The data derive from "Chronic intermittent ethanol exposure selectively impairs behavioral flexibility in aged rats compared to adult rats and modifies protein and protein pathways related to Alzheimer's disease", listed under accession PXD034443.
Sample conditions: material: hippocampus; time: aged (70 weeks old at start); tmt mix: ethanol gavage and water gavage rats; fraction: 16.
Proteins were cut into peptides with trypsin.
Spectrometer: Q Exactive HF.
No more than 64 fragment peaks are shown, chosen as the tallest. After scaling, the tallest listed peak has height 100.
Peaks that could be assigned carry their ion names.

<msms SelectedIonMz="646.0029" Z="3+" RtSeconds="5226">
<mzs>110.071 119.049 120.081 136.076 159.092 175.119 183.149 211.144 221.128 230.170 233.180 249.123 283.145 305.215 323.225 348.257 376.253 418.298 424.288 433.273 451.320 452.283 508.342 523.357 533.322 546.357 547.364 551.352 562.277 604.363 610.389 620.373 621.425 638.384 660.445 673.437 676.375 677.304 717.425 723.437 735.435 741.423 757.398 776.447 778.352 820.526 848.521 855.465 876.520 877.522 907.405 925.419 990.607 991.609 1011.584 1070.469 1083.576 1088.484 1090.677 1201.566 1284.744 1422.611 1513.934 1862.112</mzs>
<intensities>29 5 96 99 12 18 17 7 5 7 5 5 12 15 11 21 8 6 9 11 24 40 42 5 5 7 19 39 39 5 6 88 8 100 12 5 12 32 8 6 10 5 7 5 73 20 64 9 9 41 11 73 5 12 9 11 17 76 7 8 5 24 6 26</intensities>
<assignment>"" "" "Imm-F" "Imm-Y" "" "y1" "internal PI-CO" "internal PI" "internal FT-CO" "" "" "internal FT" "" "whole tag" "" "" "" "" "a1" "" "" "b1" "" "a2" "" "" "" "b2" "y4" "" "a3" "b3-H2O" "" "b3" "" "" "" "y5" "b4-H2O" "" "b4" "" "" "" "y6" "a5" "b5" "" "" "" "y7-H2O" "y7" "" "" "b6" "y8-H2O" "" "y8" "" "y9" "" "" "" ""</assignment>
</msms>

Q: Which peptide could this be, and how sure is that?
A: (+304.21)-FVSPIYFTDC(+57.02)NLR (0.99)